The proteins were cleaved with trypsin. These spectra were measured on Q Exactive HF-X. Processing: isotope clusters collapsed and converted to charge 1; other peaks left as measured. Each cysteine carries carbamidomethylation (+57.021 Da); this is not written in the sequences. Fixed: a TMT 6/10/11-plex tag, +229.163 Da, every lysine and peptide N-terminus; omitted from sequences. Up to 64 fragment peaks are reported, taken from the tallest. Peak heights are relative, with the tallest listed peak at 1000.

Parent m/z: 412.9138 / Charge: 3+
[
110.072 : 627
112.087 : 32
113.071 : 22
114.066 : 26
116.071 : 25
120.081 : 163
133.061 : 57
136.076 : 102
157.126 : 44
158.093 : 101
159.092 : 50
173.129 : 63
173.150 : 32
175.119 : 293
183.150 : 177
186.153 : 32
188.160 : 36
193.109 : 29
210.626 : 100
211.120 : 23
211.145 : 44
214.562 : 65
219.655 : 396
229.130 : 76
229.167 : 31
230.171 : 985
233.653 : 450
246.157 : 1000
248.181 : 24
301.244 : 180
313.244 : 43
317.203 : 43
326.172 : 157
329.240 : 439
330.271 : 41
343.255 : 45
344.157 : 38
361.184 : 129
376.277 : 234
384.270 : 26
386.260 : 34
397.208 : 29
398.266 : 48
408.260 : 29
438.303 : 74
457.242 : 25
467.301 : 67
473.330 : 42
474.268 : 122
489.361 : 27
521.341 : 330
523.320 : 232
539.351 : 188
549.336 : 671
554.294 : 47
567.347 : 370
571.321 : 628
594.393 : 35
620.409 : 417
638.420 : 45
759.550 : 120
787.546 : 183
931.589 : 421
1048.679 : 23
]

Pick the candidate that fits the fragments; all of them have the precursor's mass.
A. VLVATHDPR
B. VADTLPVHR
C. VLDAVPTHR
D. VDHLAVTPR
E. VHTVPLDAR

E; VHTVPLDAR. Matched b and y ions by option: 2 for A, 2 for B, 2 for C, 2 for D and 8 for E.

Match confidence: firm, 99%
Labelled peaks: y1 175.119; y2 246.157; y3 361.184; y4 474.268; y5 571.321; b1 329.240; b2²⁺ 233.653; b3 567.347; y1-NH3 158.093; y2-NH3 229.130; y3-NH3 344.157; y4-NH3 457.242; y5-NH3 554.294; b3-H2O 549.336; a1 301.244; a2 438.303; a3 539.351; internal PL-CO 183.150; internal PL 211.145; internal PLD 326.172; internal PLDA 397.208; immonium H 110.072; immonium R-NH3 112.087; cleaved tag 230.171